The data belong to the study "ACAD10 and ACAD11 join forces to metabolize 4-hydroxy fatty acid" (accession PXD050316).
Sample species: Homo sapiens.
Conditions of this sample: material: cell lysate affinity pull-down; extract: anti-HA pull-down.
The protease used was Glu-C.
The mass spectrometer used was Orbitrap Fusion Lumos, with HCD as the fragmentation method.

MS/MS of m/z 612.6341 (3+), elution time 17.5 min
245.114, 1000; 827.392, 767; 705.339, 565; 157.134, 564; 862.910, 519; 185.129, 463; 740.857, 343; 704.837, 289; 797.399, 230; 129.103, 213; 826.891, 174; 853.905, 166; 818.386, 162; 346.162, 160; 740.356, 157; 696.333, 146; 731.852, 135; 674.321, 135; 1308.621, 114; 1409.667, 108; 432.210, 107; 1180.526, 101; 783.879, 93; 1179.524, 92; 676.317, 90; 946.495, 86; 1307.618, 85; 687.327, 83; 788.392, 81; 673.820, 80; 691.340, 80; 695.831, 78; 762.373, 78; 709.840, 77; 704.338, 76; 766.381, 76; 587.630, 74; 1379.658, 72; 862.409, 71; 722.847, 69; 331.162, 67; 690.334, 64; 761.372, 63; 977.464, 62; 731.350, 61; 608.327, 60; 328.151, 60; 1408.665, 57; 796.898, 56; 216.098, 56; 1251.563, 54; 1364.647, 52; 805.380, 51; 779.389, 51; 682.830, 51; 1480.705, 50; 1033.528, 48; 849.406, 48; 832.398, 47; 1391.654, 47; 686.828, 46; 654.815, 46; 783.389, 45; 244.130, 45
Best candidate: IASGFRQGGASQSDKTPE
Estimated probability: 0.60
Precursor neutral mass: 1834.880 Da
Explained peaks:
245.114, 1000 = y2; 827.392, 767 = n/a; 705.339, 565 = n/a; 157.134, 564 = a2; 862.910, 519 = n/a; 185.129, 463 = b2; 740.857, 343 = n/a; 704.837, 289 = n/a; 797.399, 230 = n/a; 129.103, 213 = n/a; 826.891, 174 = n/a; 853.905, 166 = n/a; 818.386, 162 = n/a; 346.162, 160 = y3; 740.356, 157 = n/a; 696.333, 146 = n/a; 731.852, 135 = n/a; 674.321, 135 = n/a; 1308.621, 114 = n/a; 1409.667, 108 = n/a; 432.210, 107 = internal SDKT; 1180.526, 101 = n/a; 783.879, 93 = n/a; 1179.524, 92 = n/a; 676.317, 90 = y6; 946.495, 86 = n/a; 1307.618, 85 = n/a; 687.327, 83 = n/a; 788.392, 81 = n/a; 673.820, 80 = n/a; 691.340, 80 = n/a; 695.831, 78 = n/a; 762.373, 78 = n/a; 709.840, 77 = n/a; 704.338, 76 = n/a; 766.381, 76 = n/a; 587.630, 74 = n/a; 1379.658, 72 = n/a; 862.409, 71 = n/a; 722.847, 69 = n/a; 331.162, 67 = internal SDK; 690.334, 64 = n/a; 761.372, 63 = n/a; 977.464, 62 = n/a; 731.350, 61 = n/a; 608.327, 60 = n/a; 328.151, 60 = y3-H2O; 1408.665, 57 = n/a; 796.898, 56 = n/a; 216.098, 56 = internal ASG; 1251.563, 54 = n/a; 1364.647, 52 = n/a; 805.380, 51 = n/a; 779.389, 51 = n/a; 682.830, 51 = n/a; 1480.705, 50 = n/a; 1033.528, 48 = n/a; 849.406, 48 = n/a; 832.398, 47 = n/a; 1391.654, 47 = n/a; 686.828, 46 = n/a; 654.815, 46 = n/a; 783.389, 45 = n/a; 244.130, 45 = n/a